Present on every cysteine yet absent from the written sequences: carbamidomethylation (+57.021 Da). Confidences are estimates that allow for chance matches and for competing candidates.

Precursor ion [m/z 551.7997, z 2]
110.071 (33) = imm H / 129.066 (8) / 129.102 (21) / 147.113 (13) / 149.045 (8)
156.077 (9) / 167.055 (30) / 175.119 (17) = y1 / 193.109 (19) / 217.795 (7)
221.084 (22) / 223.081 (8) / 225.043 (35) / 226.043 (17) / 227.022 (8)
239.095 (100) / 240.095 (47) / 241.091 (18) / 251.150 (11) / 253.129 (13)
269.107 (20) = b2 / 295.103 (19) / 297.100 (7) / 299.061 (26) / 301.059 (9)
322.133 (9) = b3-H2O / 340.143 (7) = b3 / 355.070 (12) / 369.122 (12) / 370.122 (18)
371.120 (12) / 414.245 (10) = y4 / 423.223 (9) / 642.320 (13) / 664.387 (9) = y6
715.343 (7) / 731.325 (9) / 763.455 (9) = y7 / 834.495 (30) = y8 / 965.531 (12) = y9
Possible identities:
  HMAVLHPAAR - near certain
Modifications: none | Molecular formula: C48H79N17O11S | Intensity explained: 22% | Order not shown by the fragments: L5-H6, P7-A9

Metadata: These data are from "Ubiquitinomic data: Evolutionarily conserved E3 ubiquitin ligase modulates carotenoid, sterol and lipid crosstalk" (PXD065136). The sample under study is from Phaffia rhodozyma. The study asks how the E3 ubiquitin ligase PTR1 regulates carotenoid, sterol and lipid metabolism in the astaxanthin-producing yeast Xanthophyllomyces dendrorhous. Ubiquitinated peptides from wild-type strain CBS 6938 cells were compared with those from a PTR1-disrupted mutant. Experimental condition: strain: CBS 6938; genotype: wild type; material: cells; time: 12 h culture; extract: K-ε-GG ubiquitin remnant peptide enrichment. Proteolysis was carried out with trypsin. How were the spectra acquired? On Q Exactive HF-X, using HCD.